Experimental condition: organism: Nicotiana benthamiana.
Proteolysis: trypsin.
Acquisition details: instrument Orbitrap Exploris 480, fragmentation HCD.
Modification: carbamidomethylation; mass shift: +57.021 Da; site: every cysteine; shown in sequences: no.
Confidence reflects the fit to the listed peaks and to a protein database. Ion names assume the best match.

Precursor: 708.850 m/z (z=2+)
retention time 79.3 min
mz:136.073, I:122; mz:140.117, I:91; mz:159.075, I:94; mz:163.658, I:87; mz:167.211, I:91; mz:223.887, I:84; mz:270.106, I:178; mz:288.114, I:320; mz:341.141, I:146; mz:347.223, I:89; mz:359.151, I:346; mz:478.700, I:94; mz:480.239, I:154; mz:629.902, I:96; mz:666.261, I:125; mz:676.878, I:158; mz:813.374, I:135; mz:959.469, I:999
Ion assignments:
959.469,y9
480.239,y9 2+
159.075,b2 +AS
288.114,b3 +E
359.151,b4 +A
270.106,b3-H2O
341.141,b4-H2O
ID: ASEAVPPFVEDGAK (strong, 90%)
Modifications: none
Elemental formula: C63H97N15O22
Monoisotopic mass: 1415.6933 Da
Neutral mass: 1415.685 Da
Stretches of unproven order: A1-S2, P6-K14